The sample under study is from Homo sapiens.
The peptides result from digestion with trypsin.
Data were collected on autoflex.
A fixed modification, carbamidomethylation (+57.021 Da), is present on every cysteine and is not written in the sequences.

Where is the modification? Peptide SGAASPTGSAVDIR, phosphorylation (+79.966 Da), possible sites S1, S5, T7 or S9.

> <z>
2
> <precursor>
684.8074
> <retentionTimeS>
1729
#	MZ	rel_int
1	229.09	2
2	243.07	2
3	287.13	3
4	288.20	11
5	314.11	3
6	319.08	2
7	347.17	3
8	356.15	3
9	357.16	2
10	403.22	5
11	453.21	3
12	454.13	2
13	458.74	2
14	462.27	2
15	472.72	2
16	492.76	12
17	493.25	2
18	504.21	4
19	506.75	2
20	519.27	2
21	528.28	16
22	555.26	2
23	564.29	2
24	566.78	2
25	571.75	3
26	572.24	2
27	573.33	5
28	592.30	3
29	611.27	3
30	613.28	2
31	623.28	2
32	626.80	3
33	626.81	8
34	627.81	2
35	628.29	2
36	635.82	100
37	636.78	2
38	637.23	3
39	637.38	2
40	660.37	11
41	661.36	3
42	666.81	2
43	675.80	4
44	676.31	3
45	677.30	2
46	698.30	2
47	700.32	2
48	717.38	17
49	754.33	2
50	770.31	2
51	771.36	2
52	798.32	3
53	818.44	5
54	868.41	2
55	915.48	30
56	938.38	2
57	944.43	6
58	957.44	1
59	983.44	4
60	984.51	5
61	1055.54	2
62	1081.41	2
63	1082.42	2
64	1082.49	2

Looking at b5 at 454.13, y8 at 818.44 and y9 at 915.48, the match is with S5, not with T7. S5 accounts for b4 at 287.13 and y10 at 1082.49, which S1 cannot do. S5, not S9, is consistent with y6 at 660.37, y7 at 717.38 and y9 at 915.48. SGAAS[+79.9663]PTGSAVDIR, with S5 as the site.

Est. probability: 0.99
Annotation:
  287.13 b4
  288.20 y2
  356.15 b5-98
  403.22 y3
  453.21 b6-98
  454.13 b5
  492.76 y10-98(2+)
  528.28 y11-98(2+)
  573.33 y5
  592.30 y13-98(2+)
  611.27 b8-98
  635.82 precursor-98(2+)
  660.37 y6
  675.80 precursor-18(2+)
  698.30 b9-98
  717.38 y7
  818.44 y8
  868.41 b11-98
  915.48 y9
  983.44 b12-98
  984.51 y10-98
  1055.54 y11-98
  1081.41 b12
  1082.42 b12+i
  1082.49 y10